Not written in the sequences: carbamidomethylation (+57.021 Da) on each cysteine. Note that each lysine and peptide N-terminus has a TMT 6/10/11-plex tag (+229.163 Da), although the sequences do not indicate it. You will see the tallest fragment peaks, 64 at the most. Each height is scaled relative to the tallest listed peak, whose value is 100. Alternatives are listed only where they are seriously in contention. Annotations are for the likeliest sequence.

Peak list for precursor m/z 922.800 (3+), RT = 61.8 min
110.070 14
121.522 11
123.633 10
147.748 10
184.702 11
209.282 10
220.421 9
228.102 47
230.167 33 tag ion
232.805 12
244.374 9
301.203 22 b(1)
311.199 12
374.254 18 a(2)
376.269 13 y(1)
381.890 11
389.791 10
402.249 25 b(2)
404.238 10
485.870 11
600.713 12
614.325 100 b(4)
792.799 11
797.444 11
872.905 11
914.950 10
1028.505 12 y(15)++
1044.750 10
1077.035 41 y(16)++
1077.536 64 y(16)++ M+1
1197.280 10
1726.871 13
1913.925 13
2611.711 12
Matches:
  ATPDPPNPSGQCPICRWNLK, 0.90
Mods: only the fixed ones
Elemental formula: C115[13C]8H194N32[15N]2O34S2
Calculated monoisotopic mass: 2765.4147 Da
Intensity explained: 51%
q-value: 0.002
Taxon: Mus musculus
Observed mass: 2765.378 Da

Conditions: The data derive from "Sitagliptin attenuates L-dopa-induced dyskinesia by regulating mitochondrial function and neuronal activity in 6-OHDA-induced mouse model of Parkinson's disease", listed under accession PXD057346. The sample was sourced from Mus musculus. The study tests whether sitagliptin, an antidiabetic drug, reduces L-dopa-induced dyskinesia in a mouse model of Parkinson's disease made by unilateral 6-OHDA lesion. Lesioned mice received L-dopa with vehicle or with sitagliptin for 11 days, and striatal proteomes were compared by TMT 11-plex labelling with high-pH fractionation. Conditions of this sample: run type: fraction series; material: striatum; mixed conditions: vehicle + L-dopa and sitagliptin + L-dopa; fraction: fraction 11. Cleavage enzyme: trypsin. Fragmentation: HCD; instrument: Orbitrap Exploris 240.